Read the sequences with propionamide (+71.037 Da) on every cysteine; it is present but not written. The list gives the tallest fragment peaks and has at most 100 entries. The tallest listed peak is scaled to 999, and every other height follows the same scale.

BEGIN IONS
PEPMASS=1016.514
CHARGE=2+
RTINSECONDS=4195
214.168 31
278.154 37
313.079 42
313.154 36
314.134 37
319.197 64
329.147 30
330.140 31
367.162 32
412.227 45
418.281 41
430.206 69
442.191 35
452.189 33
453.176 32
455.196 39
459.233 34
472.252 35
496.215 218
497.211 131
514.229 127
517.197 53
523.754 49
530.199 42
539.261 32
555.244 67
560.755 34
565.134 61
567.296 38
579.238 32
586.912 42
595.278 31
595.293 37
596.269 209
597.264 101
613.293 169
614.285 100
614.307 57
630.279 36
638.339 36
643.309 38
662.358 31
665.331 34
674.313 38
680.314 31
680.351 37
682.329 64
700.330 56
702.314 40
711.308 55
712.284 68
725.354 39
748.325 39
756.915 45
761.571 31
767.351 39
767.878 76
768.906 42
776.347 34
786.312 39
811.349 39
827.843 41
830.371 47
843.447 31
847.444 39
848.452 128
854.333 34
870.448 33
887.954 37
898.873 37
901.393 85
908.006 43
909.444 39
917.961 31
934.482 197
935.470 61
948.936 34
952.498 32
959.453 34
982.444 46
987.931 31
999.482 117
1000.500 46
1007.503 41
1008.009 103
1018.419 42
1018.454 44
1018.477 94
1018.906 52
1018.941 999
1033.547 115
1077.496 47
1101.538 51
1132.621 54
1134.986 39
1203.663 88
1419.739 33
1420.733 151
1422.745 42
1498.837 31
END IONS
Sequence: EQANAVSEAVVSS[Formyl]VNTVATK (0.35) / EQANAVSEAVVSSVNTVATK[Formyl] (0.30) / EQANAVSEAVVSSVNT[Formyl]VATK (0.15) / EQANAVSEAVVS[Formyl]SVNTVATK (0.05)
Too few site-determining ions to place the modification firmly.
Neutral mass: 2031.013 Da
Assigned peaks for the first candidate: 319.197 -> y3 | 329.147 -> b3 | 496.215 -> b5-H2O | 514.229 -> b5 | 595.278 -> b6-H2O | 596.269 -> b6-NH3 | 613.293 -> b6 | 682.329 -> b7-H2O | 700.330 -> b7 | 811.349 -> b8-H2O | 843.447 -> y17-H2O++ | 847.444 -> y8 | 887.954 -> y18++ | 934.482 -> y9 | 982.444 -> b10-NH3 | 999.482 -> b10 | 1007.503 -> p-H2O++ | 1008.009 -> p-NH3++ | 1033.547 -> y10 | 1132.621 -> y11 | 1203.663 -> y12 | 1419.739 -> y14

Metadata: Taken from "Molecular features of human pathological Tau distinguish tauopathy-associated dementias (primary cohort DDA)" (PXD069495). Species of origin: Homo sapiens. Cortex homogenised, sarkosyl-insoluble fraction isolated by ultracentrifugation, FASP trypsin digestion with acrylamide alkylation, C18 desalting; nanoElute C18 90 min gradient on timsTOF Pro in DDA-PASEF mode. Conditions of this sample: material: cerebral cortex; clinical group: chronic traumatic encephalopathy; extract: sarkosyl-insoluble fraction. Protease: trypsin. Acquired on timsTOF Pro.